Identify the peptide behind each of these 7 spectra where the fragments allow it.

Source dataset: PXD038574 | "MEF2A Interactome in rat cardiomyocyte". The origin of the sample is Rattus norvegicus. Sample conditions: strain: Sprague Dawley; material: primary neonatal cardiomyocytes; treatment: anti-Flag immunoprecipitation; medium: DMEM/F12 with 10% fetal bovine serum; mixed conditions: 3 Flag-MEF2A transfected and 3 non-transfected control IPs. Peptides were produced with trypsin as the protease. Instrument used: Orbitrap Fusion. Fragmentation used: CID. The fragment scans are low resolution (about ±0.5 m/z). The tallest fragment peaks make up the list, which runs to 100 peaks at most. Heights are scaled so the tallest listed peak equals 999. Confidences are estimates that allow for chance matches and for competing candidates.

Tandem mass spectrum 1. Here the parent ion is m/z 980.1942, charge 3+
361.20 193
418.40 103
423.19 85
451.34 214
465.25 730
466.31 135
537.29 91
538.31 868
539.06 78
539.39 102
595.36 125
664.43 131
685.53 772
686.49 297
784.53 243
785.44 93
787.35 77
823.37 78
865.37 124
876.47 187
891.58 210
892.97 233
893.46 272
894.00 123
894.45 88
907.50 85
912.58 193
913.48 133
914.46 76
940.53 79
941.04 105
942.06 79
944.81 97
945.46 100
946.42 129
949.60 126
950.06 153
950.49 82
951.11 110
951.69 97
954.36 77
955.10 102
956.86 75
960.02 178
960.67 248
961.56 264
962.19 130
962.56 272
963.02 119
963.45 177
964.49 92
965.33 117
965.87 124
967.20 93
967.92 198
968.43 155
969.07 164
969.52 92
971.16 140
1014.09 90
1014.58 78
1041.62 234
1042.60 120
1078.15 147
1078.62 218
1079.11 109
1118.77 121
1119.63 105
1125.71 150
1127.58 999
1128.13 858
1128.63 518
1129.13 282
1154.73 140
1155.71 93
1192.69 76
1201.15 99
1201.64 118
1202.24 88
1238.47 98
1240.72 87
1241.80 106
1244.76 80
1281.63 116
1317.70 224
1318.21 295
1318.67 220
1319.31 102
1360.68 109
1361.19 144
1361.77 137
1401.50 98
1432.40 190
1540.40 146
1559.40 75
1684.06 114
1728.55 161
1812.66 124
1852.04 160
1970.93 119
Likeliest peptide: (+304.21)-LFVGGLSFDTN(+0.98)EQALEQVFSK(+304.21)
Probability: 0.60
Also possible: (+304.21)-LFVGGLSFDTNEQ(+0.98)ALEQVFSK(+304.21), 0.35
Taxon: Rattus norvegicus
Peaks accounted for (top candidate): 418.40: b1, 451.34: y1, 538.31: y2, 664.43: b3, 685.53: y3, 686.49: y3 M+1, 784.53: y4, 785.44: y4 M+1, 891.58: b6, 892.97: b14^2, 907.50: y13^2, 912.58: y5, 913.48: y5 M+1, 940.53: b15-H2O^2, 949.60: b15^2, 960.67: b7-H2O, 1014.09: b16^2, 1041.62: y6, 1042.60: y6 M+1, 1078.15: b17^2, 1118.77: b18-H2O^2, 1125.71: b8, 1127.58: b18^2, 1154.73: y7, 1155.71: y7 M+1, 1201.15: b19^2, 1240.72: b9, 1244.76: b20^2

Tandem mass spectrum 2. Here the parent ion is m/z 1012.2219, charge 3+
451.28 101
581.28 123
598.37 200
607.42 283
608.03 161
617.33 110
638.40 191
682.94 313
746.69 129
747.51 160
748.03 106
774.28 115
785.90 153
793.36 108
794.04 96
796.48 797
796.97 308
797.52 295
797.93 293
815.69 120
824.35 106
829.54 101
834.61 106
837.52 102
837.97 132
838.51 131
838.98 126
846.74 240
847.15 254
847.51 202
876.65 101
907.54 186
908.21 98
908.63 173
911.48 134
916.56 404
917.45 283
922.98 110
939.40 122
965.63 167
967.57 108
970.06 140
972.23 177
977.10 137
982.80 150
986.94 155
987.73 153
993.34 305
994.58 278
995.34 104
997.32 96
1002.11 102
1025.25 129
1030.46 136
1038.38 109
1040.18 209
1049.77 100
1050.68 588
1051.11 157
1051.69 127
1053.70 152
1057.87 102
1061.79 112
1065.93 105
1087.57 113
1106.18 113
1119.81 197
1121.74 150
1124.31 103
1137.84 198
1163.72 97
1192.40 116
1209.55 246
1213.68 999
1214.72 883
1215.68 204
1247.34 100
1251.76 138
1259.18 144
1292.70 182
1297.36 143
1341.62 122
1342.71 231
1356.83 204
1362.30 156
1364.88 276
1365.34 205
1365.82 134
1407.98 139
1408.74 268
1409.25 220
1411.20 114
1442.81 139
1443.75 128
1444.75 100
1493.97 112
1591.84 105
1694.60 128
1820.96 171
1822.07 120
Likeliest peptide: (+304.21)-LLDFGSLSNLQVTQ(+0.98)PTVGM(+15.99)NFK(+304.21)
Probability: 0.50
Also possible: (+304.21)-LLDFGSLSNLQ(+0.98)VTQPTVGM(+15.99)NFK(+304.21), 0.30; (+304.21)-LLDFGSLSNLQVTQPTVGM(+15.99)NFK(+304.21) picked at isotope +1, 0.10; (+304.21)-LLDFGSLSN(+0.98)LQVTQPTVGM(+15.99)NFK(+304.21), 0.05
Peaks accounted for (top candidate): 451.28: y1, 598.37: y2, 607.42: y8^2, 682.94: b10^2, 796.48: b12^2, 847.15: b13^2, 911.48: b14^2, 916.56: y5, 917.45: y5 M+1, 993.34: y15^2, 1049.77: y16^2, 1050.68: b7, 1121.74: y18^2, 1213.68: y8, 1214.72: y8 M+1, 1251.76: b9, 1292.70: b21^2, 1342.71: y9, 1364.88: b10

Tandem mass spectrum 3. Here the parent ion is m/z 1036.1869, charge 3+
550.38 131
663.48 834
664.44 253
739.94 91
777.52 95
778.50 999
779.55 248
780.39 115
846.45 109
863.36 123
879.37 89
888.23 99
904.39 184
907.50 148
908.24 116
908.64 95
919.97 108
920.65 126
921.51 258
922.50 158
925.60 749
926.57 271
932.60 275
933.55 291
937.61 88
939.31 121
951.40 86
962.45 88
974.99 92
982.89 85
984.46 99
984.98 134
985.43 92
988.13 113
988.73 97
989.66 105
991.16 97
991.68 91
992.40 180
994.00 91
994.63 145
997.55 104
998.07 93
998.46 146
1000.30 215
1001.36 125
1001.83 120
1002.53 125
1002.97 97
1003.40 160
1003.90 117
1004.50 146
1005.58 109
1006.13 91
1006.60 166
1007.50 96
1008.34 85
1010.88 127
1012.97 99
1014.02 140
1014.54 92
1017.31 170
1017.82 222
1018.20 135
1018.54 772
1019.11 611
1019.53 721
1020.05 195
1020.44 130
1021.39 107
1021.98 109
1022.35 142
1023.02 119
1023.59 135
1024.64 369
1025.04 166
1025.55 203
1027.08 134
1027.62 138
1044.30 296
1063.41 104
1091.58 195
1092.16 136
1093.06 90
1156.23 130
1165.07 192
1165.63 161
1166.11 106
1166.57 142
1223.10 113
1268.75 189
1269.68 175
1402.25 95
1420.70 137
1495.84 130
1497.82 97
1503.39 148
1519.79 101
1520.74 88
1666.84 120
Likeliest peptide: (+304.21)-NMIPFDQMTIDDLN(+0.98)EVFPETK(+304.21)
Probability: 0.80
Also possible: (+304.21)-NMIPFDQMTIDDLNEVFPETK(+304.21) picked at isotope +1, 0.05
Taxon: Rattus norvegicus
Peaks accounted for (top candidate): 550.38: b2, 663.48: b3, 778.50: y4, 779.55: y4 M+1, 907.50: b5 or y5-H2O, 919.97: b13^2, 925.60: y5, 926.57: y5 M+1, 994.63: a6, 1006.60: y6-H2O, 1007.50: y6-H2O M+1, 1024.64: y6, 1091.58: b16^2 or y16-H2O^2, 1268.75: y8, 1269.68: y8 M+1, 1495.84: b10

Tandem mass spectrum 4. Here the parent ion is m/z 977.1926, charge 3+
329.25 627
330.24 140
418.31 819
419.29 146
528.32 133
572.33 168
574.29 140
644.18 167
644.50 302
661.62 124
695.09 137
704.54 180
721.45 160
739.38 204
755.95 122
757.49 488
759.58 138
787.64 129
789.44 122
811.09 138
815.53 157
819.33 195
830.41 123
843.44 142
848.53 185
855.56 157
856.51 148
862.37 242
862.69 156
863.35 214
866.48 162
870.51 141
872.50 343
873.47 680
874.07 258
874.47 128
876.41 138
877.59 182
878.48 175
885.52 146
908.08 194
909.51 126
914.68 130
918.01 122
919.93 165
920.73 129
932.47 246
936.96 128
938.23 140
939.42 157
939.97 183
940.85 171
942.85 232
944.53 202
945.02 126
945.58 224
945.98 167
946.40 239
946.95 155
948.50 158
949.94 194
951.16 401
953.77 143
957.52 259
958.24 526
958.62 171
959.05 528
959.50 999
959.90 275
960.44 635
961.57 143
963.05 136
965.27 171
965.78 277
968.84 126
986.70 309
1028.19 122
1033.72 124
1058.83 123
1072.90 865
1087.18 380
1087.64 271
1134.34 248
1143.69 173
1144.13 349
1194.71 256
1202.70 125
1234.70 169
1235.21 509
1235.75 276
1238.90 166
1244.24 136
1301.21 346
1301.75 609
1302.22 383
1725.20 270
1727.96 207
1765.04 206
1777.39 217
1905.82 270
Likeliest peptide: (+304.21)-IPADVDPLTITSSLSSDGVLTVN(+0.98)GPR
Probability: 0.60
Peaks accounted for: 329.25: y3, 418.31: b1, 419.29: b1 M+1, 644.50: y6, 739.38: y7-H2O, 757.49: y7, 855.56: b14-H2O^2, 908.08: b15^2, 959.50: y19^2, 1087.18: b19^2, 1143.69: b20^2, 1202.70: y12, 1301.21: b23^2, 1727.96: b14

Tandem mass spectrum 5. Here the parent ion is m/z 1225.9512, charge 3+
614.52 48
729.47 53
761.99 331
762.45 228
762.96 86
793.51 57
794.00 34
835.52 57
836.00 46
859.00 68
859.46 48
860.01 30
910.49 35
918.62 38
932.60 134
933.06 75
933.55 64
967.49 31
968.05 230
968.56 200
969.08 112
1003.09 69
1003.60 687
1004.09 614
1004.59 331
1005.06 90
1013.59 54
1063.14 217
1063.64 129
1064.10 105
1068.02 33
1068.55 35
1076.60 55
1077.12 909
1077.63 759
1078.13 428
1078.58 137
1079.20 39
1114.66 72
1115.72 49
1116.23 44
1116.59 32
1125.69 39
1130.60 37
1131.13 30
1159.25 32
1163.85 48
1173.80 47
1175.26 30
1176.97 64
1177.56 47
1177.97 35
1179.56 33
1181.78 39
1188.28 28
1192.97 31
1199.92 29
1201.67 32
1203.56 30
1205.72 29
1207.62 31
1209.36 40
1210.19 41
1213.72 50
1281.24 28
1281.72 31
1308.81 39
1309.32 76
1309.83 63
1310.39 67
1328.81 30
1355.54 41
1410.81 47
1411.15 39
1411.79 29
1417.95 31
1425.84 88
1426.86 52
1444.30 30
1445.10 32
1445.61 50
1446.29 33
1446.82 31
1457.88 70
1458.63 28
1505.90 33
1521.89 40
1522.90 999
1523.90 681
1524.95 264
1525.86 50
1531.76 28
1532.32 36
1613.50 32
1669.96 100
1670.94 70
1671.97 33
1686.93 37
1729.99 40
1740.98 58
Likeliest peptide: (+304.21)-FSK(+304.21)EEIDQ(+0.98)MFAAFPPDVTGNLDYK(+304.21)
Probability: 0.40
Also possible: (+304.21)-FSK(+304.21)EEIDQMFAAFPPDVTGNLDYK(+304.21) picked at isotope +1, 0.40
Peaks accounted for (top candidate): 614.52: y2, 761.99: y11^2, 835.52: y12^2, 968.56: b11^2, 1004.09: b12^2, 1013.59: y6, 1077.63: b13^2, 1114.66: y7, 1115.72: y7 M+1, 1213.72: y8, 1328.81: y9, 1425.84: y10, 1426.86: y10 M+1, 1457.88: b7, 1522.90: y11, 1523.90: y11 M+1, 1669.96: y12, 1670.94: y12 M+1, 1740.98: y13

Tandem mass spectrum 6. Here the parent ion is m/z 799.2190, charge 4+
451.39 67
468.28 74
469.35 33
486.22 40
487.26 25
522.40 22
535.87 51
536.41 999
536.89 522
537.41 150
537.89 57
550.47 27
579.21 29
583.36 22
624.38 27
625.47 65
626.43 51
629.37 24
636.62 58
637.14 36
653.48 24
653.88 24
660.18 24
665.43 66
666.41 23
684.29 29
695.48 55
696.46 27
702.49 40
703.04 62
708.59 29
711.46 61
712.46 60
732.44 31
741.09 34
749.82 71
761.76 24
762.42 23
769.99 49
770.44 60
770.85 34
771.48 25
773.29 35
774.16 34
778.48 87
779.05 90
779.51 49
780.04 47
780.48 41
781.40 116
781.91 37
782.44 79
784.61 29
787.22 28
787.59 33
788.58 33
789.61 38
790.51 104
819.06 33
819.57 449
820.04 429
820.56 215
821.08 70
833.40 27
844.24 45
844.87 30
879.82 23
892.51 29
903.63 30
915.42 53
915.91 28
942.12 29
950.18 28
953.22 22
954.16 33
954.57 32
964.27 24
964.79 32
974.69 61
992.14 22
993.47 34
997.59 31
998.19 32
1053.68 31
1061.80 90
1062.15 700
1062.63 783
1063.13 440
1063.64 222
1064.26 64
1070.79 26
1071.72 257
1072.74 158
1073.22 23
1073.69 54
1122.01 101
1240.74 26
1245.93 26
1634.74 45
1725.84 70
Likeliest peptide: (+304.21)-GVAGALRPLLQSAVPATSEPPVLDVK(+304.21)
Probability: 0.99
Taxon: Rattus norvegicus
Residues whose order the peaks leave open: G1-V14, P15-A16, S18-E19, P21-V22
Peaks accounted for: 451.39: y1, 536.41: y7^2, 550.47: y2, 665.43: y3, 666.41: y3 M+1, 778.48: y4, 779.05: y12^2, 819.57: b14^2, 903.63: b16^2, 954.16: b17^2, 974.69: y6, 1062.15: b19^2, 1071.72: y7, 1072.74: y7 M+1

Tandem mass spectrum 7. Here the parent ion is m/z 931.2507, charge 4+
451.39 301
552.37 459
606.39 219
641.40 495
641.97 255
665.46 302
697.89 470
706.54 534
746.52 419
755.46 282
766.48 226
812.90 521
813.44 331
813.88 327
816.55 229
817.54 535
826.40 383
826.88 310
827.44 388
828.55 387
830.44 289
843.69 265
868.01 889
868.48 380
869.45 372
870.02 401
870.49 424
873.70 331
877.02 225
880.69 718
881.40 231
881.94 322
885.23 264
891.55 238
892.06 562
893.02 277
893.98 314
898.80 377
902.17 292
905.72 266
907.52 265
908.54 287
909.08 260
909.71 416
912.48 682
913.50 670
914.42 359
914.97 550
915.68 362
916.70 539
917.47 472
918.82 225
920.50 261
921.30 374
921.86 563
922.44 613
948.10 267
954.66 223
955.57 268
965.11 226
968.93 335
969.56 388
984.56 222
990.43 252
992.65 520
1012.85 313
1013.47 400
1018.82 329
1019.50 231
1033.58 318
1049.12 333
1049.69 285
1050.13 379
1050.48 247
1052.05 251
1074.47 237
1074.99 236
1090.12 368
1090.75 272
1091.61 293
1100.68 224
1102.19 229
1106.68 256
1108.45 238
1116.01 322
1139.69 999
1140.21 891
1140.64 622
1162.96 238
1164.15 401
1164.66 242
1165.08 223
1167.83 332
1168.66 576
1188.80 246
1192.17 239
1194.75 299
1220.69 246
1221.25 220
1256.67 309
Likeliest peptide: (+304.21)-ALQEAHQQALDDLQAEEDK(+304.21)VNTLTK(+304.21) picked at isotope +1
Probability: 0.85
Residues whose order the peaks leave open: A1-E4, L13-E16, E17-V20
Peaks accounted for: 451.39: y1, 552.37: y2, 665.46: y3, 746.52: b4, 755.46: b11^2, 766.48: y4, 812.90: b12^2, 817.54: b5, 880.69: y5, 948.10: b20^3, 954.66: b6, 968.93: b15^2 or y20^3, 1033.58: b16^2, 1049.12: y13^2, 1106.68: y14^2, 1164.15: y15^2, 1220.69: y16^2, 1256.67: y17^2